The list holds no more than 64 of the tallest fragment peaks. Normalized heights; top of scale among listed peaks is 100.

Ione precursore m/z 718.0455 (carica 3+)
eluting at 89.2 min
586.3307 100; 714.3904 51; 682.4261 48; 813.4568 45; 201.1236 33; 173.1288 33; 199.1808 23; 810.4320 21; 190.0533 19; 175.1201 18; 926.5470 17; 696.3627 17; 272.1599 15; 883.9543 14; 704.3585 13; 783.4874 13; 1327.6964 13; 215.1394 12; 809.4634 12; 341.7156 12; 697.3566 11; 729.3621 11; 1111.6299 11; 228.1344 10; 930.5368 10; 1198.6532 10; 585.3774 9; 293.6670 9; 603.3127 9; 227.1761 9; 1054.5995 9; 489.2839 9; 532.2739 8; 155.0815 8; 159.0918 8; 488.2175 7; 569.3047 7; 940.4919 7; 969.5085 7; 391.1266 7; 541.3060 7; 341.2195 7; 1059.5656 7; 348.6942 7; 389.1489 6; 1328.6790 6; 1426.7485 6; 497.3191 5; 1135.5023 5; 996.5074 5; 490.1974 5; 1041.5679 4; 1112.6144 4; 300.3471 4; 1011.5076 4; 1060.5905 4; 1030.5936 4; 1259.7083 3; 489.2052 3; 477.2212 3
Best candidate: SLALSATSSGFAEFTPPSILR [90%]
PTMs: none
Calculated monoisotopic mass: 2151.1212 Da
Matched intensity: 26%
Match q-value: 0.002
Protein's organism: Mus musculus
Observed mass: 2151.115 Da
Stretches of unproven order: S1-L2, L4-A12, P17-L20
Assigned peaks:
586.3307 100 ?; 714.3904 51 ?; 682.4261 48 y6; 813.4568 45 ?; 201.1236 33 b2; 173.1288 33 a2; 199.1808 23 ?; 810.4320 21 ?; 190.0533 19 ?; 175.1201 18 y1; 926.5470 17 ?; 696.3627 17 ?; 272.1599 15 b3; 883.9543 14 ?; 704.3585 13 ?; 783.4874 13 y7; 1327.6964 13 ?; 215.1394 12 ?; 809.4634 12 ?; 341.7156 12 y6++; 697.3566 11 ?; 729.3621 11 ?; 1111.6299 11 ?; 228.1344 10 ?; 930.5368 10 y8; 1198.6532 10 ?; 585.3774 9 y5; 293.6670 9 ?; 603.3127 9 ?; 227.1761 9 ?; 1054.5995 9 ?; 489.2839 9 ?; 532.2739 8 ?; 155.0815 8 ?; 159.0918 8 ?; 488.2175 7 ?; 569.3047 7 ?; 940.4919 7 ?; 969.5085 7 ?; 391.1266 7 ?; 541.3060 7 ?; 341.2195 7 ?; 1059.5656 7 y9; 348.6942 7 ?; 389.1489 6 ?; 1328.6790 6 ?; 1426.7485 6 ?; 497.3191 5 ?; 1135.5023 5 ?; 996.5074 5 ?; 490.1974 5 ?; 1041.5679 4 y9-H2O; 1112.6144 4 y10-H2O; 300.3471 4 ?; 1011.5076 4 ?; 1060.5905 4 ?; 1030.5936 4 ?; 1259.7083 3 ?; 489.2052 3 ?; 477.2212 3 ?

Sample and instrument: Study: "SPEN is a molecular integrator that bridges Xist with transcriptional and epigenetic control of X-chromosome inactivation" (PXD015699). The sample was sourced from Mus musculus. enzyme=trypsin. Acquisition: HCD on Q Exactive HF-X.